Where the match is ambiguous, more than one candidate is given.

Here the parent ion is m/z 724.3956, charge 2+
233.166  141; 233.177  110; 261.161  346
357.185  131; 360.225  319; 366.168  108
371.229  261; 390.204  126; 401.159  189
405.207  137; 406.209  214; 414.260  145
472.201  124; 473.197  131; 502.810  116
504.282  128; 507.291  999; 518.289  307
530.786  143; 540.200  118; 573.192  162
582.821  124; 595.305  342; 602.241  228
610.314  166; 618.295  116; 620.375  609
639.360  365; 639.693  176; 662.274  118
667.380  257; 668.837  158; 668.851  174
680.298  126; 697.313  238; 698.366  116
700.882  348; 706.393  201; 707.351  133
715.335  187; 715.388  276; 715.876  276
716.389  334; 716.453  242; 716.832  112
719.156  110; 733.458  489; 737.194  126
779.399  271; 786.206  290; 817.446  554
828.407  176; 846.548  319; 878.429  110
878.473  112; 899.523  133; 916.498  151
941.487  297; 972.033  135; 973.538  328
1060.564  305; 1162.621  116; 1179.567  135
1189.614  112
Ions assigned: 360.23 -> y3; 472.20 -> DNEL internal; 473.20 -> b4; 507.29 -> y4; 602.24 -> b5; 620.38 -> y5; 697.31 -> b6-H2O; 715.39 -> precursor-H2O 2+; 715.88 -> precursor-NH3 2+; 733.46 -> y6; 828.41 -> b7; 846.55 -> y7; 941.49 -> b8
Leading candidate: S[+27.9949]KDNELLLFVNK, 55%; alternatively [+27.9949]-SKDNELLLFVNK, 20%; alternatively SK[+27.9949]DNELLLFVNK, 15%
Too few site-determining ions to place the modification firmly.
Protein: Mucosal pentraxin (MPTX, Q3T166)
Position in protein: 75-86

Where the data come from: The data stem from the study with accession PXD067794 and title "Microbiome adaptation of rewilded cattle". The analysed material came from Bos taurus. The sample: material: feces; setting: rewilded free-ranging herd, forest and coastal foraging; extract: microbial cell protein, in-gel tryptic digest. The sample was digested using trypsin. Note that the instrument was timsTOF Pro.